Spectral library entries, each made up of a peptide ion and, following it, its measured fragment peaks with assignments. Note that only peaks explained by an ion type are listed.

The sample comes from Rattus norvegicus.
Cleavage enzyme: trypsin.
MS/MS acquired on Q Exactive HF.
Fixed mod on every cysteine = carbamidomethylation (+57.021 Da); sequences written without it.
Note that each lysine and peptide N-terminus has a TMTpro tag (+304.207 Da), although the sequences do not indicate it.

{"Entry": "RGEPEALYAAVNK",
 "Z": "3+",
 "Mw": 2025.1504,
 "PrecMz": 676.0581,
 "peaks": [[136.076, 29, "immonium Y"], [235.108, 4, "int YA"], [305.215, 11, "tag ion"], [306.145, 4, "int YAA"], [451.320, 23, "y1"], [548.336, 6, "y2-NH3"], [565.363, 54, "y2"], [619.385, 4, "a3"], [630.353, 4, "b3-NH3"], [647.379, 14, "b3"], [664.432, 27, "y3"], [735.469, 26, "y4"], [806.506, 20, "y5"], [845.480, 3, "a5"], [856.448, 3, "b5-NH3"], [873.475, 30, "b5"], [916.517, 14, "a6"], [927.486, 9, "b6-NH3"], [944.512, 52, "b6"], [969.569, 9, "y6"], [1029.602, 42, "a7"], [1040.572, 6, "b7-NH3"], [1057.597, 100, "b7"], [1192.666, 28, "a8"], [1220.660, 90, "b8"], [1263.703, 15, "a9"], [1291.697, 86, "b9"], [1334.740, 14, "a10"], [1362.735, 60, "b10"], [1433.812, 9, "a11"], [1461.806, 9, "b11"], [1575.837, 10, "b12"], [2026.160, 25, "parent"]]}
Est. probability: 0.99